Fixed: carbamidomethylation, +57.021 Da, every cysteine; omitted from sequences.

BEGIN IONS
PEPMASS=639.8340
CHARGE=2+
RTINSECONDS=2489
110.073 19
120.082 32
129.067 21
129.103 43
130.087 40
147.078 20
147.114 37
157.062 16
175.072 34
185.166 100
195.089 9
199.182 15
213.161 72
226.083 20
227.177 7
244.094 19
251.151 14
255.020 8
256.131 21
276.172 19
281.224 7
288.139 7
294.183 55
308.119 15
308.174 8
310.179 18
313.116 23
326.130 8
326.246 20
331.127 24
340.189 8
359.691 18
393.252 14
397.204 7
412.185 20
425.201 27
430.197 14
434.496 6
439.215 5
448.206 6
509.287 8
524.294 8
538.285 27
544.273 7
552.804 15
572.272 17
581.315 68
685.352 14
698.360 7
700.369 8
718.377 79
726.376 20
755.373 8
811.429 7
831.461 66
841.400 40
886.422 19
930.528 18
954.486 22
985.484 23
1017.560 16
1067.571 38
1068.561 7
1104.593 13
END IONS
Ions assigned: 147.114 is y1+; 294.183 is y2+; 393.252 is y3+; 524.294 is y4+; 581.315 is y5+; 718.377 is y6+; 359.691 is y6++; 831.461 is y7+; 930.528 is y8+; 1017.560 is y9+; 509.287 is y9++; 1104.593 is y10+; 552.804 is y10++; 175.072 is b2+; 448.206 is b5+; 755.373 is b8+; 886.422 is b9+; 985.484 is b10+; 129.103 is y1-H2O+; 130.087 is y1-NH3+; 276.172 is y2-H2O+; 157.062 is b2-H2O+; 244.094 is b3-H2O+; 331.127 is b4-H2O+; 430.197 is b5-H2O+; 147.078 is a2+; 185.166 is internal-VL-CO; 195.089 is internal-HG; 213.161 is internal-VL; 251.151 is internal-LH; 288.139 is internal-GMV; 308.174 is internal-LHG; 326.130 is internal-HGM; 425.201 is internal-HGMV; 439.215 is internal-LHGM; 110.073 is Imm-H; 120.082 is Imm-F
Assignment: SSSSVLHGMVFK
How sure: 99%
Molecular formula: C56H91N15O17S; Theoretical neutral mass: 1277.6438 Da; Precursor error: +7.5 ppm; Matched intensity: 70%; Protein match: T-complex protein 1 subunit theta (CCT8, P50990); Protein positions: 213-224; Order not fixed by the main ion series: none

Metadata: Taxonomy: Homo sapiens. Frag. method: HCD.